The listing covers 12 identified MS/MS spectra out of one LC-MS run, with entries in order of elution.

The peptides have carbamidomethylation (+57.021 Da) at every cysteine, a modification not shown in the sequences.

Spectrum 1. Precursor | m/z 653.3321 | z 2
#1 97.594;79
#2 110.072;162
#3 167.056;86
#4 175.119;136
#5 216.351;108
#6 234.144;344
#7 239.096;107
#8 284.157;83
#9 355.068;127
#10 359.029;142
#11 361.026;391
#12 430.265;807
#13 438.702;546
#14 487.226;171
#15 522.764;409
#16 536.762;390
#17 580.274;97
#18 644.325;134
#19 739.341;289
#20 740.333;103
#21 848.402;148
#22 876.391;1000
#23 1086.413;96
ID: (-17.03)-QVRGDAEHPVSK (confidence 0.90)
Protein match: Dehydrogenase (FRAAL0440, Q0RTI3)
Position in protein: 62-73
Annotation:
| m/z | ion |
|---|---|
| 110.072 | imm. H |
| 234.144 | y2 |
| 430.265 | y4 |
| 438.702 | b8(2+) |
| 487.226 | b9(2+) |
| 536.762 | b10(2+) |
| 580.274 | b11(2+) |
| 644.325 | precursor-H2O(2+) |
| 739.341 | b7 |
| 848.402 | a8 |
| 876.391 | b8 |

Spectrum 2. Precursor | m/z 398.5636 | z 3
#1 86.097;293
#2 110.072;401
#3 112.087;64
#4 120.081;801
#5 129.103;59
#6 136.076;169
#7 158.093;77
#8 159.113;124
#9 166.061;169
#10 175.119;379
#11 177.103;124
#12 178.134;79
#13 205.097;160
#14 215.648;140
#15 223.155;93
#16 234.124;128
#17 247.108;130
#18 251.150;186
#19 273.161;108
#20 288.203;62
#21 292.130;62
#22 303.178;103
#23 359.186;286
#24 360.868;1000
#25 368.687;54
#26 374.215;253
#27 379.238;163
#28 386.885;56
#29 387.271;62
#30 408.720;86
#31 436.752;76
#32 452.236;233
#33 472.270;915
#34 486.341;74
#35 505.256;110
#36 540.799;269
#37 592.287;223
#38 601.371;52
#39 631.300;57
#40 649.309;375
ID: LHADRDVVLR (confidence 0.99)
Protein match: HTH-type transcriptional regulator (FRAAL6613, Q0RBF0)
Position in protein: 112-121
Annotation:
| m/z | ion |
|---|---|
| 86.097 | imm. L/I |
| 110.072 | imm. H |
| 112.087 | imm. R-NH3 |
| 158.093 | y1-NH3 |
| 175.119 | y1 |
| 223.155 | a2 |
| 251.150 | b2 |
| 288.203 | y2 |
| 360.868 | y9(3+) |
| 379.238 | y6(2+) |
| 387.271 | y3 |
| 436.752 | y7(2+) |
| 472.270 | y8(2+) |
| 486.341 | y4 |
| 540.799 | y9(2+) |
| 601.371 | y5 |

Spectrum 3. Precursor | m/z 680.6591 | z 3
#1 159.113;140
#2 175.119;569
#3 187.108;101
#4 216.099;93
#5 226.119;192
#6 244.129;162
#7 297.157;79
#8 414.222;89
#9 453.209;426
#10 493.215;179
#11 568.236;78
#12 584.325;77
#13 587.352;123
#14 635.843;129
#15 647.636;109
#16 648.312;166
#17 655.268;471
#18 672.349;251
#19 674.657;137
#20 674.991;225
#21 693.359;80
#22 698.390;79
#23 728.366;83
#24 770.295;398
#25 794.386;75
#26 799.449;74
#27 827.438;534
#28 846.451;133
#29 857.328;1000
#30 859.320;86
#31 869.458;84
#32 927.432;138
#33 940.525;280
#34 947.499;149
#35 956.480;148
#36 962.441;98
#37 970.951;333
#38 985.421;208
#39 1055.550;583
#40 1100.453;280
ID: VSQIRNEIDKSDSDYDR (confidence 0.99)
Annotation:
| m/z | ion |
|---|---|
| 159.113 | a2 |
| 175.119 | y1 |
| 187.108 | b2 |
| 216.099 | internal SQ |
| 244.129 | internal DK |
| 297.157 | b3-H2O |
| 414.222 | b7(2+) |
| 453.209 | y3 |
| 493.215 | y8(2+) |
| 568.236 | y4 |
| 635.843 | b11(2+) |
| 647.636 | y16(3+) |
| 655.268 | y5 |
| 674.657 | precursor-H2O(3+) |
| 674.991 | precursor-NH3(3+) |
| 693.359 | b12(2+) |
| 698.390 | b6 |
| 770.295 | y6 |
| 794.386 | b14(2+) |
| 827.438 | b7 |
| 857.328 | y7 |
| 927.432 | y15(2+) |
| 940.525 | b8 |
| 962.441 | y16-NH3(2+) |
| 970.951 | y16(2+) |
| 985.421 | y8 |
| 1055.550 | b9 |
| 1100.453 | y9 |

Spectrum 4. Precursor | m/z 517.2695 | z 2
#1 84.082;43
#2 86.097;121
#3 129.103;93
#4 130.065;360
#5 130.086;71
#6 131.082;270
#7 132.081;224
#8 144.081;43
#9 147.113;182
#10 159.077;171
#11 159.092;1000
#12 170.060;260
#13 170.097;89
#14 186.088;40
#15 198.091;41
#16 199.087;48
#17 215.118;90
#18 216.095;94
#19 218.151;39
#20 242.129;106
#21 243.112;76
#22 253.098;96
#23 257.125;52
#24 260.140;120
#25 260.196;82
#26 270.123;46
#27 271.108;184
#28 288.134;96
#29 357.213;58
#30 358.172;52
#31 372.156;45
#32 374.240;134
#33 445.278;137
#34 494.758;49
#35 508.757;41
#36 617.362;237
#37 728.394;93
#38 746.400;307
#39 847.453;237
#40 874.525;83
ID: WTETAANIK (confidence 0.99)
Protein match: Adenosylhomocysteinase (ahcY, Q0RAY6)
Position in protein: 177-185
Annotation:
| m/z | ion |
|---|---|
| 84.082 | imm. K-NH3 |
| 86.097 | imm. L/I |
| 129.103 | y1-H2O |
| 130.086 | y1-NH3 |
| 147.113 | y1 |
| 159.092 | imm. W |
| 186.088 | internal AN |
| 257.125 | internal AAN |
| 260.140 | a2 |
| 260.196 | y2 |
| 270.123 | b2-H2O |
| 288.134 | b2 |
| 357.213 | y3-NH3 |
| 358.172 | internal TAAN |
| 374.240 | y3 |
| 445.278 | y4 |
| 508.757 | precursor-NH3(2+) |
| 617.362 | y6 |
| 728.394 | y7-H2O |
| 746.400 | y7 |
| 847.453 | y8 |

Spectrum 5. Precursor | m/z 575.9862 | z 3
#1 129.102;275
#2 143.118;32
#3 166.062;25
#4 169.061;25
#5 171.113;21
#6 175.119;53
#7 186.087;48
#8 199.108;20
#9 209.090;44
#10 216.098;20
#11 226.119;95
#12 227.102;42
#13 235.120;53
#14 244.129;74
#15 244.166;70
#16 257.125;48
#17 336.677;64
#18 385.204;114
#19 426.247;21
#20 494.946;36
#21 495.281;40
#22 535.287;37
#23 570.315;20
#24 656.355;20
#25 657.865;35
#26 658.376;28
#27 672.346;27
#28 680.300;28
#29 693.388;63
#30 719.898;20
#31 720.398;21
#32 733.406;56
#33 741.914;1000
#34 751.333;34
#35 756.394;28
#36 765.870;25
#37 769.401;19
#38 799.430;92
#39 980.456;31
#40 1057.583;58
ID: KDPATRPTAQQLMLR (confidence 0.90)
Protein match: Serine/threonine protein kinase (FRAAL1583, Q0RQD7)
Position in protein: 253-267
Annotation:
| m/z | ion |
|---|---|
| 171.113 | internal PT-CO |
| 175.119 | y1 |
| 199.108 | internal PT |
| 226.119 | b2-H2O |
| 227.102 | b2-NH3 |
| 244.129 | b2 |
| 257.125 | internal QQ |
| 426.247 | internal PATR |
| 494.946 | y13(3+) |
| 495.281 | y13(3+) isotope |
| 570.315 | precursor-NH3(3+) |
| 657.865 | y11(2+) |
| 693.388 | y12(2+) |
| 733.406 | y13-NH3(2+) |
| 741.914 | y13(2+) |
| 799.430 | y14(2+) |
| 1057.583 | y9 |

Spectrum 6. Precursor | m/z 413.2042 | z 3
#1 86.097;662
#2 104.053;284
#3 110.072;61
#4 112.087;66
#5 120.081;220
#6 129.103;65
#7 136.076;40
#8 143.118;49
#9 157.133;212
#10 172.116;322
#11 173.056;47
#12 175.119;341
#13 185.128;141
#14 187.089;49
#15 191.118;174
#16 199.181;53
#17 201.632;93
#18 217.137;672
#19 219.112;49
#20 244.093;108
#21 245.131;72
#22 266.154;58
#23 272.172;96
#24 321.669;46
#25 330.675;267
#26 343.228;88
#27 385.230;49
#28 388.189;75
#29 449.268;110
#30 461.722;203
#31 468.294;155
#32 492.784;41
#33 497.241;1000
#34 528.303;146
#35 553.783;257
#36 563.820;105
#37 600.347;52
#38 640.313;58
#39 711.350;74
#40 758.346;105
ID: MIAFDEEARR (confidence 0.99)
Annotation:
| m/z | ion |
|---|---|
| 86.097 | imm. L/I |
| 104.053 | imm. M |
| 112.087 | imm. R-NH3 |
| 120.081 | imm. F |
| 157.133 | internal IA-CO |
| 175.119 | y1 |
| 185.128 | internal IA |
| 191.118 | internal AF-CO |
| 201.632 | y3(2+) |
| 217.137 | a2 |
| 219.112 | internal AF |
| 245.131 | b2 |
| 266.154 | y4(2+) |
| 321.669 | y5-H2O(2+) |
| 330.675 | y5(2+) |
| 385.230 | y3-NH3 |
| 388.189 | y6(2+) |
| 461.722 | y7(2+) |
| 497.241 | y8(2+) |
| 553.783 | y9(2+) |
| 758.346 | y6-NH3 |

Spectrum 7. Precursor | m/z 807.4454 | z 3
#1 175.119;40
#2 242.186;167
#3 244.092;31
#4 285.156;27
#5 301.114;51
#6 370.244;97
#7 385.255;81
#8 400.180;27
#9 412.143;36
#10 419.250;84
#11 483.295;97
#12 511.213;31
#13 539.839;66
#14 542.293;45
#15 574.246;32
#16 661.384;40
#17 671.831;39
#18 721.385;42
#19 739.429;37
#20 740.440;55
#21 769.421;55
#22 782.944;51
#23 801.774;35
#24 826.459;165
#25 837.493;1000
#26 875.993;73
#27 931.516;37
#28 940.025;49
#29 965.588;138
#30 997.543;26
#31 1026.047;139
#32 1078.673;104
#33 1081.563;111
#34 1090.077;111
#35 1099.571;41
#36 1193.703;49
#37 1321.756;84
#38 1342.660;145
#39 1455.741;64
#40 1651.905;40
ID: LKQGDQVSSGVGADIKPGNALPLR (confidence 0.99)
Protein match: Large ribosomal subunit protein uL2 (rplB, Q0RRR8)
Position in protein: 110-133
Annotation:
| m/z | ion |
|---|---|
| 175.119 | y1 |
| 242.186 | b2 |
| 244.092 | internal DQ |
| 285.156 | internal GVGA |
| 301.114 | internal QGD |
| 370.244 | b3 |
| 385.255 | y3 |
| 400.180 | internal GDQV |
| 419.250 | y8(2+) |
| 483.295 | y9(2+) |
| 539.839 | y10(2+) |
| 542.293 | b5 |
| 661.384 | y13(2+) |
| 671.831 | b14(2+) |
| 739.429 | y15(2+) |
| 740.440 | y7 |
| 769.421 | b7 |
| 782.944 | y16(2+) |
| 801.774 | precursor-NH3(3+) |
| 826.459 | y17(2+) |
| 837.493 | y8 |
| 875.993 | y18(2+) |
| 931.516 | y19-NH3(2+) |
| 940.025 | y19(2+) |
| 965.588 | y9 |
| 997.543 | y20(2+) |
| 1026.047 | y21(2+) |
| 1078.673 | y10 |
| 1081.563 | b11-H2O |
| 1090.077 | y22(2+) |
| 1099.571 | b11 |
| 1193.703 | y11 |
| 1321.756 | y13 |
| 1342.660 | b14 |
| 1455.741 | b15 |
| 1651.905 | y17 |

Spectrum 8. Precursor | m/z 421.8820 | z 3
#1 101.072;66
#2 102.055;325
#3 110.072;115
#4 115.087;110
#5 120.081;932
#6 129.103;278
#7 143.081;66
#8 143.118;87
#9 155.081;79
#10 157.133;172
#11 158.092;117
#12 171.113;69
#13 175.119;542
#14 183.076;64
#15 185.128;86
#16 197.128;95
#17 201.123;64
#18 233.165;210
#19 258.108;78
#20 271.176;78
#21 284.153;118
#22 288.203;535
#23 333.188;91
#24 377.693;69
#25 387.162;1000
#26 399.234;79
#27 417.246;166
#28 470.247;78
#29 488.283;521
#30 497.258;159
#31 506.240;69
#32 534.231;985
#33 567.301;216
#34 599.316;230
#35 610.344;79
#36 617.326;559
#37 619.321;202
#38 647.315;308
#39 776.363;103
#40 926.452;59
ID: RDDFLEAELR (confidence 0.99)
Protein match: CinA-like protein (FRAAL5732, Q0RDV2)
Position in protein: 91-100
Annotation:
| m/z | ion |
|---|---|
| 102.055 | imm. E |
| 120.081 | imm. F |
| 158.092 | y1-NH3 |
| 175.119 | y1 |
| 271.176 | y2-NH3 |
| 288.203 | y2 |
| 387.162 | b3 |
| 399.234 | y3-H2O |
| 417.246 | y3 |
| 488.283 | y4 |
| 506.240 | a4 |
| 534.231 | b4 |
| 599.316 | y5-H2O |
| 617.326 | y5 |
| 619.321 | a5 |
| 647.315 | b5 |
| 776.363 | b6 |

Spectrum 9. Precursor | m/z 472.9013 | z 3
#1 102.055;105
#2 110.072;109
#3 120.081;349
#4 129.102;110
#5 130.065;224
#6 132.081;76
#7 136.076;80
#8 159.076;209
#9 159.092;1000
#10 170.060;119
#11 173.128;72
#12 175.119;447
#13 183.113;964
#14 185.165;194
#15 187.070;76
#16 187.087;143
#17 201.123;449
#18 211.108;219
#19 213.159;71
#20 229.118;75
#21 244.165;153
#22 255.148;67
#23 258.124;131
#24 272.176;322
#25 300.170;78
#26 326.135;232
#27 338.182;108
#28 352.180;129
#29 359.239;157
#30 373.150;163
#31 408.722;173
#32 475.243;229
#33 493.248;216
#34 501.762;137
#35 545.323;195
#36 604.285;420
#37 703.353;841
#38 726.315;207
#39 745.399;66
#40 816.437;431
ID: EVDAWIVEHYR (confidence 0.99)
Protein match: Helix-turn-helix domain-containing protein (FRAAL6400, Q0RC07)
Position in protein: 53-63
Annotation:
| m/z | ion |
|---|---|
| 102.055 | a1 |
| 110.072 | imm. H |
| 136.076 | imm. Y |
| 159.076 | internal DA-CO |
| 159.092 | imm. W |
| 175.119 | y1 |
| 185.165 | internal IV-CO |
| 187.070 | internal DA |
| 201.123 | a2 |
| 211.108 | b2-H2O |
| 213.159 | internal IV |
| 229.118 | b2 |
| 258.124 | internal AW |
| 272.176 | internal WI-CO |
| 300.170 | internal WI |
| 326.135 | b3-H2O |
| 338.182 | y2 |
| 352.180 | y5(2+) |
| 373.150 | internal DAW |
| 408.722 | y6(2+) |
| 475.243 | y3 |
| 493.248 | y7-NH3(2+) |
| 501.762 | y7(2+) |
| 604.285 | y4 |
| 703.353 | y5 |
| 816.437 | y6 |

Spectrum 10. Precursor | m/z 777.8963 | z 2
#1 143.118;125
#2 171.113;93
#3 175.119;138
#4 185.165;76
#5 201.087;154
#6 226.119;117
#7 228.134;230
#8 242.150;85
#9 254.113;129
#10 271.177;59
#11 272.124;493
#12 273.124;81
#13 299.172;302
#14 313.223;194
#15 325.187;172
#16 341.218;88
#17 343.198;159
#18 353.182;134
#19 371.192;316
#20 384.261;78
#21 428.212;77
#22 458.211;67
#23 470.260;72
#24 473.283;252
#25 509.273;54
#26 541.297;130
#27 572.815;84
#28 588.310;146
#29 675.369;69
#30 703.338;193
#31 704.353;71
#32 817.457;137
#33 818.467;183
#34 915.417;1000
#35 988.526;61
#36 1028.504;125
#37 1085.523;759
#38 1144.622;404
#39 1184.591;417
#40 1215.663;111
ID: EAAVVGLPDDDLGQR (confidence 0.90)
Protein match: Fatty acid synthase (Acyl-CoA synthase) (FRAAL4918, Q0RG30)
Position in protein: 412-426
Annotation:
| m/z | ion |
|---|---|
| 175.119 | y1 |
| 201.087 | b2 |
| 242.150 | internal AAV |
| 254.113 | b3-H2O |
| 272.124 | b3 |
| 299.172 | internal LGQ |
| 343.198 | a4 |
| 353.182 | b4-H2O |
| 371.192 | b4 |
| 458.211 | y8(2+) |
| 470.260 | b5 |
| 473.283 | y4 |
| 509.273 | b6-H2O |
| 588.310 | y5 |
| 703.338 | y6 |
| 915.417 | y8 |
| 1028.504 | y9 |
| 1085.523 | y10 |
| 1184.591 | y11 |
Another precursor seems to contribute: IGGIAPSATLAVDATAK [z=2] - b2 171.113, b3 228.134, b4 341.218, y7 675.369, y12 1144.622, y13 1215.663

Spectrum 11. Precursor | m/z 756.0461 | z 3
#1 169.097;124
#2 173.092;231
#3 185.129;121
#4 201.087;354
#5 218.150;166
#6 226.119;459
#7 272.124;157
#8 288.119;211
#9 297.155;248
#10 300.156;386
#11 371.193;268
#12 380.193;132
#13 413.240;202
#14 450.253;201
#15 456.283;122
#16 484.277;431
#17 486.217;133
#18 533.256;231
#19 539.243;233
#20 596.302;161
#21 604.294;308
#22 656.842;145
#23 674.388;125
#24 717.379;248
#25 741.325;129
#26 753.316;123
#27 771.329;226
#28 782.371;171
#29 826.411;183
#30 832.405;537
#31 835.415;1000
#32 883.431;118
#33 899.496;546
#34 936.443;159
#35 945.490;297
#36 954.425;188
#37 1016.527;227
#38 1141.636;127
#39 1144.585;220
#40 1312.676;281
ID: TADPTPQATAPAGAALDLAAEDAK (confidence 0.99)
Protein match: Cytidine deaminase (Cytidine aminohydrolase) (CDA) (FRAAL2012, Q0RP72)
Position in protein: 2-25
Annotation:
| m/z | ion |
|---|---|
| 173.092 | b2 |
| 218.150 | y2 |
| 226.119 | internal PAG |
| 272.124 | internal AAE |
| 288.119 | b3 |
| 297.155 | internal PQA |
| 371.193 | internal AALD |
| 486.217 | b5 |
| 533.256 | y5 |
| 596.302 | internal PTPQAT |
| 604.294 | y6 |
| 656.842 | y14(2+) |
| 717.379 | y7 |
| 782.371 | b8 |
| 832.405 | y8 |
| 936.443 | b10-H2O |
| 945.490 | y9 |
| 1016.527 | y10 |
| 1144.585 | y12 |
| 1312.676 | y14 |
Another precursor seems to contribute: AEVIAIPPGTADMTPQVQTAQK [z=3] - b2 201.087, b3 300.156, b4 413.240, b5 484.277, y6 674.388, y8 899.496

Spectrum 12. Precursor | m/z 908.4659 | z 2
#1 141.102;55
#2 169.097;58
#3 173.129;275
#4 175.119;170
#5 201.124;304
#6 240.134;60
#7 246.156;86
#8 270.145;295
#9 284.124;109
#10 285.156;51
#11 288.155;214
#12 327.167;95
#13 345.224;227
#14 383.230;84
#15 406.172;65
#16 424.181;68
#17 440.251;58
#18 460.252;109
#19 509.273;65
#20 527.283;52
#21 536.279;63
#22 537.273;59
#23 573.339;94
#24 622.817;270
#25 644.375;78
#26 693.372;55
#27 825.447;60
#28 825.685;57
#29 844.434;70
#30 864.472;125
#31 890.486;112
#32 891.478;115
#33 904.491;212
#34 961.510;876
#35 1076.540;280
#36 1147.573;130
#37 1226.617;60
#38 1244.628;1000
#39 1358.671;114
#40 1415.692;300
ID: SLSIGNPADGPYALDVAR (confidence 0.99)
Protein match: Threonine synthase (thrC-like, Q0RB65)
Position in protein: 318-335
Annotation:
| m/z | ion |
|---|---|
| 141.102 | internal PA-CO |
| 169.097 | internal PA |
| 173.129 | a2 |
| 175.119 | y1 |
| 201.124 | b2 |
| 246.156 | y2 |
| 270.145 | b3-H2O |
| 284.124 | internal PAD |
| 285.156 | internal IGN |
| 288.155 | b3 |
| 345.224 | y3 |
| 383.230 | b4-H2O |
| 440.251 | b5-H2O |
| 460.252 | y4 |
| 573.339 | y5 |
| 622.817 | y12(2+) |
| 644.375 | y6 |
| 904.491 | y8 |
| 961.510 | y9 |
| 1076.540 | y10 |
| 1147.573 | y11 |
| 1226.617 | y12-H2O |
| 1244.628 | y12 |
| 1358.671 | y13 |
| 1415.692 | y14 |

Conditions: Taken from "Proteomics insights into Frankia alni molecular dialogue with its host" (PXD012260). Biological source: Frankia alni ACN14a. Proteins briefly run into SDS-PAGE, excised as a single band, trypsin-digested; peptides analysed by nanoLC-MS/MS on a Q Exactive HF. Recorded for this sample: strain: ACN14a. enzyme=trypsin.